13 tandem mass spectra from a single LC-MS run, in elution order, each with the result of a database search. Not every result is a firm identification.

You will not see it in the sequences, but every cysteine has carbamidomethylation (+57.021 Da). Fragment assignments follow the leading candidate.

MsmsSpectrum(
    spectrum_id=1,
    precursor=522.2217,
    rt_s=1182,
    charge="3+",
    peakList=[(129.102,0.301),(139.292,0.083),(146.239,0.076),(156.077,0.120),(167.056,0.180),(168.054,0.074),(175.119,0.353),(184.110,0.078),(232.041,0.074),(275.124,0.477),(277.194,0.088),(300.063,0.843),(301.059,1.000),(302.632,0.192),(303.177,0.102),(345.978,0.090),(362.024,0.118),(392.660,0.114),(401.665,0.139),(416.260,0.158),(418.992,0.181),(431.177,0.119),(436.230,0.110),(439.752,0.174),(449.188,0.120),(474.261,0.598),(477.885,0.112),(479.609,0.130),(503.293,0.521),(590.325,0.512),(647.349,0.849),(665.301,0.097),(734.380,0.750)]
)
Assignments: 175.119: y1 | 303.177: y2 | 416.260: y3 | 503.293: y4 | 590.325: y5 | 647.349: y6 | 734.380: y7 | 275.124: b2 | 449.188: b4 | 431.177: b4-18
Candidate sequences: {"HHSSS[+79.9663]SQSGSSIQR": "40%", "HHSSSS[+79.9663]QSGSSIQR": "30%", "HHSS[+79.9663]SSQSGSSIQR": "15%", "HHS[+79.9663]SSSQSGSSIQR": "15%"}
Precursor neutral mass: 1563.643 Da

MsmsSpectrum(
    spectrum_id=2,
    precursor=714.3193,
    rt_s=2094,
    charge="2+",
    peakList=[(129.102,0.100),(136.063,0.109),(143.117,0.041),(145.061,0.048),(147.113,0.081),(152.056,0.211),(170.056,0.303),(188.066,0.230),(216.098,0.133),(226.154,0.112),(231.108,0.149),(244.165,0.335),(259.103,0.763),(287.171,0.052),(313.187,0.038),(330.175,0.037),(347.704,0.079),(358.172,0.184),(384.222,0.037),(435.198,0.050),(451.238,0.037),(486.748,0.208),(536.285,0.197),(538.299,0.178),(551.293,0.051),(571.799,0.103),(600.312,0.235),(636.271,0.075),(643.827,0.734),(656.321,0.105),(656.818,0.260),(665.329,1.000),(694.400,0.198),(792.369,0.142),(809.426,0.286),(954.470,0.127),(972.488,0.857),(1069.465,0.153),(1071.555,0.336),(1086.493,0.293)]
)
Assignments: none
Candidate sequences: unassigned
Precursor neutral mass: 1426.624 Da

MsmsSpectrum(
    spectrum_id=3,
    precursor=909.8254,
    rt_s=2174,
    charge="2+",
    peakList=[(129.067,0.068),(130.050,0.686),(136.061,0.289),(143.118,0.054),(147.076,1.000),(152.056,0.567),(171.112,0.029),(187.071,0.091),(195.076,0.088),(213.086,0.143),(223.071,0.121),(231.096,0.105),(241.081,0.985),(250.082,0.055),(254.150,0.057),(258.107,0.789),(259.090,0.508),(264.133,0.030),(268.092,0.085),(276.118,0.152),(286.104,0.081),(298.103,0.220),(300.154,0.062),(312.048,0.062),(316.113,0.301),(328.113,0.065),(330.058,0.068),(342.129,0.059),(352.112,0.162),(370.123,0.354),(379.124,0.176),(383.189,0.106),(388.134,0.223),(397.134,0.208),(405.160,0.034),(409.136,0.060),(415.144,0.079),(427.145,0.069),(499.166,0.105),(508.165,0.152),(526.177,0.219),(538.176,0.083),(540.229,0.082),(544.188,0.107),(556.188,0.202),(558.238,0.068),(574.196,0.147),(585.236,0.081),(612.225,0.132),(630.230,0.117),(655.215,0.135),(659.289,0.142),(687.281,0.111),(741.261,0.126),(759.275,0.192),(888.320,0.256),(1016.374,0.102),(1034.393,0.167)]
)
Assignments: 147.076: y1 | 276.118: y2 | 405.160: y3 | 259.090: b2 | 388.134: b3 | 574.196: b5 | 687.281: b6 | 129.067: y1-18 | 130.050: y1-17 | 258.107: y2-18 | 1034.393: y9-98 | 241.081: b2-18 | 370.123: b3-18 | 499.166: b4-18 | 556.188: b5-18 | 231.096: a2 | 659.289: a6 | 143.118: internal GI-28 | 171.112: internal GI | 187.071: internal EG | 298.103: internal EEG-18 | 300.154: internal EGI | 316.113: internal EEG
Candidate sequences: {"EEEEGISQES[+79.9663]SEEEQ": "60%", "EEEEGISQESS[+79.9663]EEEQ": "30%"}
Precursor neutral mass: 1817.636 Da

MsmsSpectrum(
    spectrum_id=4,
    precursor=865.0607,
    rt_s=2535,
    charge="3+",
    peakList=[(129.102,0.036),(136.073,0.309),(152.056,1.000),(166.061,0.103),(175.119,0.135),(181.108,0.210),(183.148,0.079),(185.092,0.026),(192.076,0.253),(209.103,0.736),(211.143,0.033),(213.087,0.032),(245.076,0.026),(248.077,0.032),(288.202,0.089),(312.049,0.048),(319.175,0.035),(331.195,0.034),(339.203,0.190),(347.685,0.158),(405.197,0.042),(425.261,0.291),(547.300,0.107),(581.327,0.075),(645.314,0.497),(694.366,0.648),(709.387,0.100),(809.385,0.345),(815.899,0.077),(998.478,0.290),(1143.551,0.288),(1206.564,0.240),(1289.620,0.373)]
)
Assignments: 175.119: y1 | 288.202: y2 | 425.261: y3 | 319.175: y5^2 | 694.366: y6 | 347.685: y6^2 | 809.385: y7 | 405.197: y7^2 | 209.103: b2 | 547.300: b5 | 1206.564: b11 | 1289.620: y12-98 | 645.314: y12-98^2 | 181.108: a2 | 183.148: internal PL-28 | 185.092: internal DP-28 | 211.143: internal PL | 213.087: internal DP | 339.203: internal PLQ | 581.327: internal PLQLE | 709.387: internal PLQLEQ
Candidate sequences: {"AHPLQLEQSSDPS[+79.9663]NSIDGPDHLR": "60%", "AHPLQLEQSSDPSNS[+79.9663]IDGPDHLR": "30%"}
Precursor neutral mass: 2592.160 Da

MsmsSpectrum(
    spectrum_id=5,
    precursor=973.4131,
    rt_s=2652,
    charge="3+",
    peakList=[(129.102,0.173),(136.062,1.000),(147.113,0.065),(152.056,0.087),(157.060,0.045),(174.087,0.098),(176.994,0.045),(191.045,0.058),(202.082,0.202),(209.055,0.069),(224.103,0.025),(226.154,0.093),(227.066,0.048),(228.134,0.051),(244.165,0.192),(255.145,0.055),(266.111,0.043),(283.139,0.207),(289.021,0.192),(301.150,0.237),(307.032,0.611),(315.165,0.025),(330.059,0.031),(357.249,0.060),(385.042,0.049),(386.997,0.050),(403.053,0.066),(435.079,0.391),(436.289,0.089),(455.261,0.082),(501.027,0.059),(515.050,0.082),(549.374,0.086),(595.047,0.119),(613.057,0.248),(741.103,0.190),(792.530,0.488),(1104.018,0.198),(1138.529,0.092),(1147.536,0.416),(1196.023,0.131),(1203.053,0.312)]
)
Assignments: 147.113: y1 | 244.165: y2 | 357.249: y3 | 792.530: y7 | 202.082: b2 | 301.150: b3 | 129.102: y1-18 | 226.154: y2-18 | 283.139: b3-18 | 174.087: a2 | 315.165: internal SVQ | 436.289: internal PPIK | 549.374: internal PPIKL
Candidate sequences: {"NSVQS[+79.9663]GESDSDEEEES[+79.9663]KEPPIKLPK": "25%", "NSVQSGES[+79.9663]DSDEEEES[+79.9663]KEPPIKLPK": "20%", "NSVQSGESDS[+79.9663]DEEEES[+79.9663]KEPPIKLPK": "20%", "NSVQS[+79.9663]GES[+79.9663]DSDEEEESKEPPIKLPK": "10%"}
Precursor neutral mass: 2917.217 Da

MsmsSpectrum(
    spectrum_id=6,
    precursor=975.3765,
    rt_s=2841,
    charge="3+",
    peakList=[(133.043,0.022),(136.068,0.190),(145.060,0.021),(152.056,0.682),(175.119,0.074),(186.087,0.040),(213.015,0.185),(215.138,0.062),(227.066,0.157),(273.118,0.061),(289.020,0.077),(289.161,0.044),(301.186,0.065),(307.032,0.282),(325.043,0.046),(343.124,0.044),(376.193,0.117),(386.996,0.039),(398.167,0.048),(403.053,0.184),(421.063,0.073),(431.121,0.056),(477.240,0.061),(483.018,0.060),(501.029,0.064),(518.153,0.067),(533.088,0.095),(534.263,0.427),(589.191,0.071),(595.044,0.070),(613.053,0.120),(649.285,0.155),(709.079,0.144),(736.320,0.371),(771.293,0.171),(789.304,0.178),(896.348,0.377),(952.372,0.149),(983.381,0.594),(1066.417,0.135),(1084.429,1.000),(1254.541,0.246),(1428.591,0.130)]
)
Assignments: 175.119: y1 | 289.161: y2 | 376.193: y3 | 477.240: y4 | 534.263: y5 | 649.285: y6 | 736.320: y7 | 896.348: y8 | 983.381: y9 | 1084.429: y10 | 1254.541: y12 | 1428.591: y14 | 1066.417: y10-18 | 343.124: b4-98 | 589.191: b6-98 | 789.304: b8-98 | 952.372: b9-98 | 145.060: internal SG | 186.087: internal GQ | 215.138: internal IT | 273.118: internal SGQ | 133.043: immonium C(cam)
Candidate sequences: {"ASDS[+79.9663]MDSLYSGQSSSSGITSCSDGTSNR": "40%", "AS[+79.9663]DSMDSLYSGQSSSSGITSCSDGTSNR": "35%", "ASDSMDS[+79.9663]LYSGQSSSSGITSCSDGTSNR": "15%"}
Precursor neutral mass: 2923.108 Da

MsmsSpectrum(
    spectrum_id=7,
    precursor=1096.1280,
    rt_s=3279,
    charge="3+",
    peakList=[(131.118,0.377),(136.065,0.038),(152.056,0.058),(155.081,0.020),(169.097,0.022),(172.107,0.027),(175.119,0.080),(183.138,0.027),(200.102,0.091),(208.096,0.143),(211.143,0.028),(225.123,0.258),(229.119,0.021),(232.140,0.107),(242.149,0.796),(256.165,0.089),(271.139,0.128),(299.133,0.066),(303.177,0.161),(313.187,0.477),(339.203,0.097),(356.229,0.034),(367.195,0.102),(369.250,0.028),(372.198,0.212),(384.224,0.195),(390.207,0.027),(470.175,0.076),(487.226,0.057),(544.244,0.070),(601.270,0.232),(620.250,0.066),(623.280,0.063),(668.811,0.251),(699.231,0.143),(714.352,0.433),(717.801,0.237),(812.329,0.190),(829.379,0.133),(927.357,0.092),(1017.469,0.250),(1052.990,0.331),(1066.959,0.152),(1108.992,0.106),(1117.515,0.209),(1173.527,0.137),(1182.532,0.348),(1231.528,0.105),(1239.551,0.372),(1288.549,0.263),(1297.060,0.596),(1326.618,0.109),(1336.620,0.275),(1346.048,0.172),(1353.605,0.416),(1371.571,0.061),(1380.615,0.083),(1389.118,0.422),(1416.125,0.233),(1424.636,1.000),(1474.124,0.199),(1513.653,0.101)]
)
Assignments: 175.119: y1 | 232.140: y2 | 303.177: y3 | 470.175: y4 | 812.329: y8 | 927.357: y9 | 242.149: b2 | 313.187: b3 | 384.224: b4 | 1326.618: b13 | 372.198: y4-98 | 487.226: y5-98 | 544.244: y6-98 | 601.270: y7-98 | 714.352: y8-98 | 829.379: y9-98 | 717.801: y15-98^2 | 1066.959: y22-98^2 | 1231.528: y25-98^2 | 1474.124: y30-98^2 | 225.123: b2-17 | 367.195: b4-17 | 356.229: a4 | 256.165: internal AAL | 271.139: internal QAA
Candidate sequences: {"LQAALDDEEAGGRPAMEPGNGS[+79.9663]LDLGGDS[+79.9663]AGR": "99%"}
Molecular formula: C126H206N40O57P2S | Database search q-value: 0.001 | Precursor neutral mass: 3285.362 Da | Residues whose order the peaks leave open: L1-Q2, L5-R13, P14-L23, L25-D28

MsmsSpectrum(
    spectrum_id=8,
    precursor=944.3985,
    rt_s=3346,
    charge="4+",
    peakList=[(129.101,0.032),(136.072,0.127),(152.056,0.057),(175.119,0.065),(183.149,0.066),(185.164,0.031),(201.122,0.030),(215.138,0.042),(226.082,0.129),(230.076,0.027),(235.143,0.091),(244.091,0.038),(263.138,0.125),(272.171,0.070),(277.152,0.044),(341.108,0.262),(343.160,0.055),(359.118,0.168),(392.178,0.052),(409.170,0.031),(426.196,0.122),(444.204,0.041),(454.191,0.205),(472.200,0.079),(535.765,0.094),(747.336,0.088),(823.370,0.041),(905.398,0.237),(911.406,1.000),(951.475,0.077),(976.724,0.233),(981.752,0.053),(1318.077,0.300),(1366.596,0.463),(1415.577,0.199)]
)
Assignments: 175.119: y1 | 747.336: y5 | 976.724: y22^3 | 244.091: b2 | 359.118: b3 | 472.200: b4 | 1415.577: y22-98^2 | 226.082: b2-18 | 341.108: b3-18 | 454.191: b4-18 | 444.204: a4 | 343.160: internal NDL | 392.178: internal DLY | 136.072: immonium Y
Candidate sequences: {"ENDLYVLPPLQEEEKHS[+79.9663]S[+79.9663]EEEDEKEWQER": "55%"}
Precursor neutral mass: 3773.565 Da

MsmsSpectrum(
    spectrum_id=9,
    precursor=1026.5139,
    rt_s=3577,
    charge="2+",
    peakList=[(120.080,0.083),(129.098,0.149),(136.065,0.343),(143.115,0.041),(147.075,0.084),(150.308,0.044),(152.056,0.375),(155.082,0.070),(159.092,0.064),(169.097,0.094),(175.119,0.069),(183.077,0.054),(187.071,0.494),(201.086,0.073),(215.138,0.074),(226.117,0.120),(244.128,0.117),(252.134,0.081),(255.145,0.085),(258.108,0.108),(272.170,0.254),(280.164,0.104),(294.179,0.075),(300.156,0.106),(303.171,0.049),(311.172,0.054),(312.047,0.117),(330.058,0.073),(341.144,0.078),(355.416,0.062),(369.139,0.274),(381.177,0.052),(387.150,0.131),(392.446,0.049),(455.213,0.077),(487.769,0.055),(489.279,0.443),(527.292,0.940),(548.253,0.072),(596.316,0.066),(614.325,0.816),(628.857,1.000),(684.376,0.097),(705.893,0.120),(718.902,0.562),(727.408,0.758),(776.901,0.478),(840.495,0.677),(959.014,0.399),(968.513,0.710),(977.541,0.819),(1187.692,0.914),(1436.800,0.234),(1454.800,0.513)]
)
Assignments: 175.119: y1 | 272.170: y2 | 527.292: y5 | 614.325: y6 | 727.408: y7 | 840.495: y8 | 489.279: y9^2 | 1187.692: y11 | 776.901: y14^2 | 201.086: b2 | 258.108: b3 | 387.150: b4 | 255.145: y2-17 | 596.316: y6-18 | 628.857: y12-98^2 | 1454.800: y14-98 | 183.077: b2-18 | 369.139: b4-18 | 155.082: internal PG | 187.071: internal GE | 300.156: internal GEL
Candidate sequences: {"EAGELPTS[+79.9663]PLHLLSPGTPR": "98%"}
Molecular formula: C87H143N24O31P | Precursor neutral mass: 2051.013 Da | Residues whose order the peaks leave open: E1-A2, P6-S8, P9-L10, P15-T17

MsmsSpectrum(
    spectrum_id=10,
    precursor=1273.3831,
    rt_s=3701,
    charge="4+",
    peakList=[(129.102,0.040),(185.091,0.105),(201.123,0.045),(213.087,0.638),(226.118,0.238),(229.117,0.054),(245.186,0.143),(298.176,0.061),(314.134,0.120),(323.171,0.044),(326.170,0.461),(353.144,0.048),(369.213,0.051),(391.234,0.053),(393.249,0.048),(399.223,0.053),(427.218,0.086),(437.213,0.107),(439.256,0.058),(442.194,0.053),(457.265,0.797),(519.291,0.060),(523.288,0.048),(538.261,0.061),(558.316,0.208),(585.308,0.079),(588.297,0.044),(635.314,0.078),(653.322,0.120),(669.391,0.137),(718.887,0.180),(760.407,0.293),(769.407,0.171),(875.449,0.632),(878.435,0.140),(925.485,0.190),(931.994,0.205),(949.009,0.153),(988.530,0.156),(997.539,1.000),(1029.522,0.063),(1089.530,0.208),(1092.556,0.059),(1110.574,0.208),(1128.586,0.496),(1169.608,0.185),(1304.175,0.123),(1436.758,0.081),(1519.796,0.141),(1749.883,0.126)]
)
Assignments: none
Candidate sequences: no confident match
Precursor neutral mass: 5089.503 Da

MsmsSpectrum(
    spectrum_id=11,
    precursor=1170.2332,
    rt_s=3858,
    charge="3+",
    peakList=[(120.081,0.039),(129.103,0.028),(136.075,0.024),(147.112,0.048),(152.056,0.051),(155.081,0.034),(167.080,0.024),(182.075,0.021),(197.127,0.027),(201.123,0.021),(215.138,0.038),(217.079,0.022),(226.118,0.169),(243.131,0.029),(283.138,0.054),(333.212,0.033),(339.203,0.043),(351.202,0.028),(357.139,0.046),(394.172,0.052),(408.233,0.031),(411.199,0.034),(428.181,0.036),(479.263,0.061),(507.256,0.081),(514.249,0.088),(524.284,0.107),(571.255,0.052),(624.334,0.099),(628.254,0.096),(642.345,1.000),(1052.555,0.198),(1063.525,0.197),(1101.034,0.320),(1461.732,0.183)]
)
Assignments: 147.112: y1 | 333.212: y3 | 642.345: y6 | 1101.034: y21^2 | 283.138: b4 | 411.199: b5 | 524.284: b6 | 129.103: y1-18 | 624.334: y6-18 | 394.172: b5-17 | 507.256: b6-17 | 155.081: internal GP | 226.118: internal PQ | 339.203: internal PQL | 357.139: internal PGSD
Candidate sequences: {"GAGPQLLEELDNAPGSDAAELELAPART[+79.9663]PPDSVK": "40%", "GAGPQLLEELDNAPGS[+79.9663]DAAELELAPARTPPDSVK": "20%"}
Precursor neutral mass: 3507.678 Da

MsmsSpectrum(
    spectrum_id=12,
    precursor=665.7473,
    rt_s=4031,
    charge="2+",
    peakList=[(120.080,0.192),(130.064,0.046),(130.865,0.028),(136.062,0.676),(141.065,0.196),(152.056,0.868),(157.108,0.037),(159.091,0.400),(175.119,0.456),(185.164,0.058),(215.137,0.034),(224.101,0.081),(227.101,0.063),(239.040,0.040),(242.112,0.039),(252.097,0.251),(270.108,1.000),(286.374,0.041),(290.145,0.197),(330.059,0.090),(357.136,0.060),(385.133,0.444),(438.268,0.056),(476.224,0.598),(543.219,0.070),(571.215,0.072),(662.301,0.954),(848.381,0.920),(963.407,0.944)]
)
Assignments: 175.119: y1 | 290.145: y2 | 476.224: y3 | 662.301: y4 | 848.381: y5 | 963.407: y6 | 239.040: b2 | 157.108: y1-18 | 141.065: b2-98 | 270.108: b3-98 | 385.133: b4-98 | 571.215: b5-98 | 159.091: immonium W
Candidate sequences: {"S[+79.9663]AEDWWWDR": "99%"}
Molecular formula: C58H72N15O20P | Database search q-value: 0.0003 | Precursor neutral mass: 1329.480 Da | Residues whose order the peaks leave open: S1-A2

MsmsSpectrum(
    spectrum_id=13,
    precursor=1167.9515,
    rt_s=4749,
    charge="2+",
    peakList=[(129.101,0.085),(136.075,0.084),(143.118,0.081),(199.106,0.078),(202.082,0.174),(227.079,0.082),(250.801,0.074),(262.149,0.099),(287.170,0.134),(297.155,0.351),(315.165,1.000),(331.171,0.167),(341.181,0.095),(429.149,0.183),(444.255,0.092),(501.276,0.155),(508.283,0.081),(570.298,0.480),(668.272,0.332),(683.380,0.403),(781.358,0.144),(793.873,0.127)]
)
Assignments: none
Candidate sequences: no peptide assigned
Precursor neutral mass: 2333.888 Da

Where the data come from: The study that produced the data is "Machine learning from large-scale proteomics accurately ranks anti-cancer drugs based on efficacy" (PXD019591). Derived from Homo sapiens. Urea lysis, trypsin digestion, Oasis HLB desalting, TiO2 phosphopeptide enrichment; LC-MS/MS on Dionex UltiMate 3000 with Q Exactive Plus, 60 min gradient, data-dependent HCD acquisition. The protease here was trypsin. The mass spectrometer used for acquisition was Q Exactive Plus.